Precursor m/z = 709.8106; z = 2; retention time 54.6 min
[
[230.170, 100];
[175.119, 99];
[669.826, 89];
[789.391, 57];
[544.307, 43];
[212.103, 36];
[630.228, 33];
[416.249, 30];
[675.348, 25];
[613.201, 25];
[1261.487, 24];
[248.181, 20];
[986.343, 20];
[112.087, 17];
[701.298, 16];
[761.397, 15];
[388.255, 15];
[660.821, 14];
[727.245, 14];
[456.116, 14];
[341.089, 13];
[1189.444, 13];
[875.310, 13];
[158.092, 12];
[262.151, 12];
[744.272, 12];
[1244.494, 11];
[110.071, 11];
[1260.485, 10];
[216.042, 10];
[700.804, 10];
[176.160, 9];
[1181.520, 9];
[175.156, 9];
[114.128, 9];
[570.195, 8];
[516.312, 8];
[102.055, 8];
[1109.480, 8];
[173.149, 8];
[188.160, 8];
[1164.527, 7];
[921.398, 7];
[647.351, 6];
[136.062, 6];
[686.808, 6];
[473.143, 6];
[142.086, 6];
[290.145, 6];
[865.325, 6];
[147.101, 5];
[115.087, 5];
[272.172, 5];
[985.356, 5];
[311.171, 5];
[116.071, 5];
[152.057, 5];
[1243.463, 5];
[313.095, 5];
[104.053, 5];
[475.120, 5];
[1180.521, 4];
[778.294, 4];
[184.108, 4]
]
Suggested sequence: [TMT6plex]-WQMNPY[Phospho]DR
P(correct): 0.99
Backbone bonds with an ion: 6 of 7
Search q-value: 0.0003
Protein match: ATP-dependent RNA helicase DDX1 (DDX1, Q92499)
Protein positions: 91-98
Protein's organism: Homo sapiens
Fragment annotation: 175.12 [y1]; 290.15 [y2]; 630.23 [y4]; 744.27 [y5]; 875.31 [y6]; 416.25 [b1]; 544.31 [b2]; 675.35 [b3]; 789.39 [b4]; 1244.49 [b7]; 158.09 [y1-NH3]; 613.20 [y4-NH3]; 727.25 [y5-NH3]; 985.36 [y7-H2O]; 986.34 [y7-NH3]; 388.26 [a1]; 516.31 [a2]; 647.35 [a3]; 761.40 [a4]; 660.82 [precursor-H3PO4²⁺]; 700.80 [precursor-H2O²⁺]; 701.30 [precursor-NH3²⁺]; 184.11 [int(NP-CO)]; 212.10 [int(NP)]; 313.10 [int(PY[Phospho]-CO)]; 341.09 [int(PY[Phospho])]; 456.12 [int(PY[Phospho]D)]; 104.05 [imm M]; 112.09 [imm R-NH3]; 216.04 [imm Y(ph)]; 230.17 [intact tag]

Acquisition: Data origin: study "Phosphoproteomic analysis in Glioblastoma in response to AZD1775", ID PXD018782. This sample is of Homo sapiens origin. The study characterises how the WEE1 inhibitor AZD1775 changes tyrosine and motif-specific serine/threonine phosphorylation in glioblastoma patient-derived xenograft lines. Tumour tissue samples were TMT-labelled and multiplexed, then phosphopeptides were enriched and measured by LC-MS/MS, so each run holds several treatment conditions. Sample conditions: strain: patient-derived xenograft line GBM84; material: glioblastoma xenograft tumour tissue; health: glioblastoma; method: TMT6plex labelling. Enzyme: trypsin. MS2 fragmentation method: HCD.